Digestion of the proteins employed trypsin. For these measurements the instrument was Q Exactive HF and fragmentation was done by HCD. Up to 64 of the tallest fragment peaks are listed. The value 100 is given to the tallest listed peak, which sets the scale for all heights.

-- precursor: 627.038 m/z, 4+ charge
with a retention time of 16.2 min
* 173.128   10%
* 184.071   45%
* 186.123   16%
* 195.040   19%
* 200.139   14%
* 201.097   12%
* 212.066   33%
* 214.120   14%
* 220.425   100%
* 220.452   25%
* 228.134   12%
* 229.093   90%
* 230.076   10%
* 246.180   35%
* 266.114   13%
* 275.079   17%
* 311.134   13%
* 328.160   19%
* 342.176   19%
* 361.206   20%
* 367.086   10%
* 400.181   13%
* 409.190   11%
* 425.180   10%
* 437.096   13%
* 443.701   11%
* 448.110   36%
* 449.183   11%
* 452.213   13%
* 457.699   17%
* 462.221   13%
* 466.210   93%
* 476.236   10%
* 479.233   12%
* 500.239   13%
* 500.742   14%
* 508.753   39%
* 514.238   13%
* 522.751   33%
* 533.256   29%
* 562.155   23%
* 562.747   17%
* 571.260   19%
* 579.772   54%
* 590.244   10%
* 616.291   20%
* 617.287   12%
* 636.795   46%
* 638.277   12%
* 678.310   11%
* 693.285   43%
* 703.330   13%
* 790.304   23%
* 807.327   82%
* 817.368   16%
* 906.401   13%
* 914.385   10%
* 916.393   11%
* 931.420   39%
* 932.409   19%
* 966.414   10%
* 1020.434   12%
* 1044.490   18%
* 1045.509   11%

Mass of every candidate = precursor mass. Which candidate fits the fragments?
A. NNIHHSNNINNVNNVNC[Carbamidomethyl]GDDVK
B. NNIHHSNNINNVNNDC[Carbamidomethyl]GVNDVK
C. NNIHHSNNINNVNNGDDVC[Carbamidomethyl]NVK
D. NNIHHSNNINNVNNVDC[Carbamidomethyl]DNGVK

NNIHHSNNINNVNNVNC[Carbamidomethyl]GDDVK, option A. Looking at matched b and y ions, we get 22 for A, 19 for B, 17 for C and 18 for D.

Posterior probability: 99%
Identified fragments:
186.123: internal-NV-CO
200.139: internal-NI-CO
201.097: a(2)
212.066: b(2)-NH3
214.120: internal-NV
228.134: internal-NI
229.093: b(2)
246.180: y(2)
275.079: internal-NC[Carbamidomethyl]
328.160: internal-NNV
342.176: b(3)
361.206: y(3)
400.181: b(7)-H2O(2+)
409.190: b(7)(2+)
448.110: internal-C[Carbamidomethyl]GDD
457.699: b(8)-NH3(2+)
466.210: b(8)(2+)
476.236: y(4)
479.233: b(4)
514.238: b(9)-NH3(2+)
522.751: b(9)(2+)
533.256: y(5)
571.260: b(10)-NH3(2+)
579.772: b(10)(2+)
616.291: b(5)
617.287: y(11)(2+)
636.795: b(11)(2+)
693.285: y(6)
703.330: b(6)
790.304: y(7)-NH3
807.327: y(7)
817.368: b(7)
906.401: y(8)
914.385: b(8)-NH3
931.420: b(8)
1020.434: y(9)
1044.490: b(9)